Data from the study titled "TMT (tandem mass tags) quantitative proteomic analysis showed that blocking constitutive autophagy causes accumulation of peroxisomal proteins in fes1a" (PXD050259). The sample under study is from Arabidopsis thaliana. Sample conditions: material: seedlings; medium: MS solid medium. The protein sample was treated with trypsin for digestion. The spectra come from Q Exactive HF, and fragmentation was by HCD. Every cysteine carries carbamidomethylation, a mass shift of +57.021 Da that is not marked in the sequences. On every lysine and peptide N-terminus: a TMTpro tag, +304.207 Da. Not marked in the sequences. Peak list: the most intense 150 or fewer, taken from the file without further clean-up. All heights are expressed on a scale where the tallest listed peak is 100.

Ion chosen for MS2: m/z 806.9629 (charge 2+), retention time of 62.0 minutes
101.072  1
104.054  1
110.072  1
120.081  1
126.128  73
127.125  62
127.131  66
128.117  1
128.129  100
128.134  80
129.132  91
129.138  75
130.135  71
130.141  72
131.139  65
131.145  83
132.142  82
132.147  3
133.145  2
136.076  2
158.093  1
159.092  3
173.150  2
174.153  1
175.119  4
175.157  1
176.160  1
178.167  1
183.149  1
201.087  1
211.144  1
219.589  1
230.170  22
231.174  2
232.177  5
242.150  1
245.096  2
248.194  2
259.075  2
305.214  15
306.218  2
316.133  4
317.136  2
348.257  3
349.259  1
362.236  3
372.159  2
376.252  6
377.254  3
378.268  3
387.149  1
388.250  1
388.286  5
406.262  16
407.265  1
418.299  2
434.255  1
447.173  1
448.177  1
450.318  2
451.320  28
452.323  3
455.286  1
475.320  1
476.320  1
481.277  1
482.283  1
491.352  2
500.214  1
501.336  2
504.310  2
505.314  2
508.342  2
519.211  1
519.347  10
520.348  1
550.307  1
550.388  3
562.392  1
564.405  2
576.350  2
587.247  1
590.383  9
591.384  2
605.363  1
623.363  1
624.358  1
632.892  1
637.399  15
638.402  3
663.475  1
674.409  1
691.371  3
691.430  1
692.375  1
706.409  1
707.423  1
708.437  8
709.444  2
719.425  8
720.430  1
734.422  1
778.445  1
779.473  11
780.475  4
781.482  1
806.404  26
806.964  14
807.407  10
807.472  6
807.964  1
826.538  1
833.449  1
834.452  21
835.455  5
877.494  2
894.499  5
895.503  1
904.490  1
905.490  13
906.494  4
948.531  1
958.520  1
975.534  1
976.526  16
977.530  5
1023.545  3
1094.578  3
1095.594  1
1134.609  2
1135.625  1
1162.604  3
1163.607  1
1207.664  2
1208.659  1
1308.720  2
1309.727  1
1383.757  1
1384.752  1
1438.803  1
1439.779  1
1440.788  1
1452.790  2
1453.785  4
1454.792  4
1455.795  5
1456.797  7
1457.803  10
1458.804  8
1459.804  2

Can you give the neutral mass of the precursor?
It is 1611.911 Da, since (m/z − 1.00728) × 2 gives that value.

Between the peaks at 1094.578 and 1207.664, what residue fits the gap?
Peak-to-peak difference 113.086; matches leucine or isoleucine (L/I), residue mass 113.084.

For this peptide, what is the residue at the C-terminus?
That is lysine (K).

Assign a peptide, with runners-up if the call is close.
  TLAEDAAWK [0.99]

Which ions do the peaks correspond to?
451.320 y_1, 637.399 y_2, 708.437 y_3, 779.473 y_4, 894.499 y_5, 1023.545 y_6, 1094.578 y_7, 1207.664 y_8, 406.262 b_1, 519.347 b_2, 590.383 b_3, 719.425 b_4, 834.452 b_5, 905.490 b_6, 976.526 b_7, 1162.604 b_8, 501.336 b_2-H2O, 958.520 b_7-H2O, 378.268 a_1, 491.352 a_2, 562.392 a_3, 691.430 a_4, 877.494 a_6, 948.531 a_7, 1134.609 a_8, 806.964 precursor²⁺, 201.087 int(AE), 387.149 int(AEDA), 159.092 Imm-W, 305.214 intact tag, 126.128 reporter ion, 127.125 reporter ion, 127.131 reporter ion, 128.129 reporter ion, 128.134 reporter ion, 129.132 reporter ion, 129.138 reporter ion, 130.135 reporter ion, 130.141 reporter ion, 131.139 reporter ion, 131.145 reporter ion, 132.142 reporter ion, 132.147 reporter ion, 133.145 reporter ion, 306.218 intact tag isotope, 407.265 b_1 isotope, 452.323 y_1 isotope, 520.348 b_2 isotope, 591.384 b_3 isotope, 638.402 y_2 isotope, 709.444 y_3 isotope, 720.430 b_4 isotope, 780.475 y_4 isotope, 781.482 y_4 2nd isotope, 807.472 precursor²⁺ isotope, 835.455 b_5 isotope, 895.503 y_5 isotope, 906.494 b_6 isotope, 977.530 b_7 isotope, 1163.607 b_8 isotope, 1208.659 y_8 isotope

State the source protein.
At5g19440 (At5g19440, Q29Q34), residues 170 to 178; number of other genes with the same peptide: 2.

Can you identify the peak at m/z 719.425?
The signal at m/z 719.425 corresponds to b_4, namely the first 4 residues (TLAE), charge 1+.

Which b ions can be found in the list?
b1, b2, b3, b4, b5, b6, b7 and b8.